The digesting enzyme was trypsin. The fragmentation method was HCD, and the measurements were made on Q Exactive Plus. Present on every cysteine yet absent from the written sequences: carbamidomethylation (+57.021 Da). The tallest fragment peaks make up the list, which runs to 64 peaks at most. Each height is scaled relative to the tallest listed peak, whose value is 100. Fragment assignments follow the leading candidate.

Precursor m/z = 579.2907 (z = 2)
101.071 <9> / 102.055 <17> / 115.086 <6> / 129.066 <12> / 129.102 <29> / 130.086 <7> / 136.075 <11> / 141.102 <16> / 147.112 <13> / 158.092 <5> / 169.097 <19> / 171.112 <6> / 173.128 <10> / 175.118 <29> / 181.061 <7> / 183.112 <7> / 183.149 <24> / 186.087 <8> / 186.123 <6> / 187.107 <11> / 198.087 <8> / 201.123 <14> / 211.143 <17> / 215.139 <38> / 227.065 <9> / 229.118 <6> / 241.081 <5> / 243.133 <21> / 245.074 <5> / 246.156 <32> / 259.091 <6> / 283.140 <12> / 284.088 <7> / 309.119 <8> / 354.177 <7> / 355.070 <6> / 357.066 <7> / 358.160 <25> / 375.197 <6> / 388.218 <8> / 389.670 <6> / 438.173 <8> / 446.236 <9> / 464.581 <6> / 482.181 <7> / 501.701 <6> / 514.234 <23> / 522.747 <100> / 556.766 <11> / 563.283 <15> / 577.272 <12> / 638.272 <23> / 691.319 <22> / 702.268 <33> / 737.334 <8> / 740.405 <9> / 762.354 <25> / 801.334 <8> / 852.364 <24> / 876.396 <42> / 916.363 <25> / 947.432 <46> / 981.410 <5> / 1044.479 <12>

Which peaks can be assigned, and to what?
immonium E = 102.055, internal-PA-CO = 141.102, y1-NH3 = 158.092, internal-PA = 169.097, y1 = 175.118, a2 = 183.149, internal-AN = 186.087, b2 = 211.143, y2 = 246.156, internal-PAN = 283.140, internal-PANA = 354.177, y3 = 375.197, y4 = 446.236, y10-NH3²⁺ = 514.234, y10²⁺ = 522.747, y5 = 577.272, y6 = 691.319, y7 = 762.354, y8 = 876.396, y9 = 947.432, y10 = 1044.479

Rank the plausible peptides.
* LPANANMAEAR (confidence 0.99)
Probably co-isolated: LEDVGYCM[+15.9949]R, charge 2, m/z 579.75; its peaks: b2 = 243.133, b3 = 358.160, y3 = 482.181, y5 = 702.268, y6 = 801.334, y7 = 916.363